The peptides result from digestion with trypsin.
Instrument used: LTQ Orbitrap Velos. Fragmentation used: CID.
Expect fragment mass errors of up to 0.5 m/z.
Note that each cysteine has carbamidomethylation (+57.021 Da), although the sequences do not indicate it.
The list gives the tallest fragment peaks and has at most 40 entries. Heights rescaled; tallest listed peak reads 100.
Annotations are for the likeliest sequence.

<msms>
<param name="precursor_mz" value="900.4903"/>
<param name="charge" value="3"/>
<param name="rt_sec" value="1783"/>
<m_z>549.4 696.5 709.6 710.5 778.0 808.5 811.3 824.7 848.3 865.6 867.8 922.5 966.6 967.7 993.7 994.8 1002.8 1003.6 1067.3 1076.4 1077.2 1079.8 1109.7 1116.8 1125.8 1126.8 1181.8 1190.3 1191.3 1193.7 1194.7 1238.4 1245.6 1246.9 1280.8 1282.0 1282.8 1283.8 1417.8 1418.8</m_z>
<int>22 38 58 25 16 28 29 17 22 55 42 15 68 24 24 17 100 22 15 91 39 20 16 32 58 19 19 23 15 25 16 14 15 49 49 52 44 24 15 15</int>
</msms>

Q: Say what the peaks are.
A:
m/z 808.5: y7
m/z 966.6: y9
m/z 1079.8: y10
m/z 1193.7: y11
m/z 1280.8: y12
m/z 1417.8: y13
m/z 1002.8: y19++
m/z 1076.4: y20++
m/z 1125.8: y21++
m/z 1190.3: y22++
m/z 1246.9: y23++
m/z 1282.0: y24++
m/z 549.4: b5
m/z 696.5: b6
m/z 922.5: b8
m/z 811.3: b15++
m/z 867.8: b16++
m/z 1116.8: b21++
m/z 993.7: y19-H2O++
m/z 1067.3: y20-H2O++
m/z 709.6: y6 or y13++
m/z 967.7: y9 iso1
m/z 1418.8: y13 iso1

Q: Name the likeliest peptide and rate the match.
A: K[Label:13C(6)15N(2)]ALEVFPEFAAAHSNLASVLQQQGK[Label:13C(6)15N(2)] [near certain, 99%]

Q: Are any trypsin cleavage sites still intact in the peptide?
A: None were missed.

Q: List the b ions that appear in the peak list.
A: b5, b6, b8, b15, b16 and b21.

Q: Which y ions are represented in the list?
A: y7, y9, y10, y11, y12, y13, y19, y20, y21, y22, y23 and y24.